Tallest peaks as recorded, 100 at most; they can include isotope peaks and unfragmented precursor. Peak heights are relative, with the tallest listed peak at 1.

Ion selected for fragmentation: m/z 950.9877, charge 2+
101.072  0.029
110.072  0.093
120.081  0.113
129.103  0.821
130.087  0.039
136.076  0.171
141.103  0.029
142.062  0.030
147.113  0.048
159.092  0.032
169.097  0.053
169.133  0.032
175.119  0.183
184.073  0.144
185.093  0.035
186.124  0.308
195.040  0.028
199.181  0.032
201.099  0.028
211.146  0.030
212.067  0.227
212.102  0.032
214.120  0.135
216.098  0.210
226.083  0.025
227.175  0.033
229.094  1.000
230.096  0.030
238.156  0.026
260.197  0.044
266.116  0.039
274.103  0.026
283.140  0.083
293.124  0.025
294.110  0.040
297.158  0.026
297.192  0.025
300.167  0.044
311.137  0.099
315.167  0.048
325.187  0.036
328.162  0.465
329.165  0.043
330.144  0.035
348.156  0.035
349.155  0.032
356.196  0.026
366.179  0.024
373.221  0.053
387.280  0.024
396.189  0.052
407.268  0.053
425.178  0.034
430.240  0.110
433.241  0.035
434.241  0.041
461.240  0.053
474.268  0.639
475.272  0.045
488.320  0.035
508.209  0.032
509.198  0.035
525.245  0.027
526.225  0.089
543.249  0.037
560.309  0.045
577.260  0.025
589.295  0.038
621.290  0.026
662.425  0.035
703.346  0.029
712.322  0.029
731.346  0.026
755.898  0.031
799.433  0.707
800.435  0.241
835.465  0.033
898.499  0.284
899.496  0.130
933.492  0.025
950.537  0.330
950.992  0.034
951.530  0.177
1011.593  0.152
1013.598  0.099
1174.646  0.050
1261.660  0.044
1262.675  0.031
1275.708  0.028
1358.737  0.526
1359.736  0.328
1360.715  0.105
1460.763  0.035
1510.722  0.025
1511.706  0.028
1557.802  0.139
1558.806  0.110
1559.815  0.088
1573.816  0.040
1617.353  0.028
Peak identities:
Imm-Y	136.076
y1	175.119
internal PS	185.093
internal NV-CO	186.124
a2	201.099
internal PL	211.146
b2-NH3	212.067
internal NV	214.120
internal NT	216.098
b2	229.094
b2 M+1	230.096
internal VNT-H2O	297.158
a3	300.167
b3-NH3	311.137
internal VNT	315.167
b3	328.162
b3 M+1	329.165
internal PSY-H2O	330.144
internal PSY	348.156
y3-NH3	356.196
y3	373.221
b4-NH3	425.178
internal PSYI	461.240
y4	474.268
y4 M+1	475.272
b5-H2O	525.245
b5-NH3	526.225
b5	543.249
internal PSYIV	560.309
y5	589.295
y7	799.433
y7 M+1	800.435
y8	898.499
y8 M+1	899.496
p++	950.992
y9	1011.593
y10	1174.646
y12	1358.737
y12 M+1	1359.736
y14	1573.816
Possible sequences:
1. NNVNTPSYIVPLDTPTR (99%)
Modified residues: none
Calculated mass: 1899.9690 Da
Matched intensity: 63%
Bond coverage: 11 of 16
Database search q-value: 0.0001
Source protein: Mitochondrial protein Fmp25 (NCU02267, V5IMN7)
Measured neutral mass: 1899.961 Da

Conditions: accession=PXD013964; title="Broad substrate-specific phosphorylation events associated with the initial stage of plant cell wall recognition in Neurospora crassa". The sample under study is from Neurospora crassa. Sample conditions: strain: FGSC 2489; genotype: wild type; medium: Vogel's salts, pre-grown on 2% sucrose; treatment: D-xylose; dose: 2 mM; time: 2 minute. The proteins underwent trypsin digestion. The instrument used was Q Exactive.